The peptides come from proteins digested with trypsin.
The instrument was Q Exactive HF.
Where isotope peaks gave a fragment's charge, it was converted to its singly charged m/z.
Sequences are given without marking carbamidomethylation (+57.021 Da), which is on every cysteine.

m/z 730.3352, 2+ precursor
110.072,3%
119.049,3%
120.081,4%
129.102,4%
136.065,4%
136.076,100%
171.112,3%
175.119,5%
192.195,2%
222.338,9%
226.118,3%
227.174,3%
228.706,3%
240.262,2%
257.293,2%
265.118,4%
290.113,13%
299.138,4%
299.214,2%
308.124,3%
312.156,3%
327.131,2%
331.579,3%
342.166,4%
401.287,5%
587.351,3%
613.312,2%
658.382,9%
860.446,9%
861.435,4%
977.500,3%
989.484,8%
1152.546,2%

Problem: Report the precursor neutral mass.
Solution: Applying (m/z − 1.00728) × 2 yields 1458.656 Da.

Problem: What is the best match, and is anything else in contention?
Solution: GSYYESDAADLIR (almost certain)

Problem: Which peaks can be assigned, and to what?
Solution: imm(Y) (136.076), y1 (175.119), internal LI (227.174), b3-H2O (290.113), internal YY-CO (299.138), b3 (308.124), internal YY (327.131), y3 (401.287), y5 (587.351), y6 (658.382), y8 (860.446), y9 (989.484), y10 (1152.546)

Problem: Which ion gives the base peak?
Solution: Identity of m/z 136.076: imm(Y) - the immonium ion of tyrosine.

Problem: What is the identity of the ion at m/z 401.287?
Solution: m/z: 401.287 | Ion: y3 | Description: the last 3 residues (LIR), charge 1+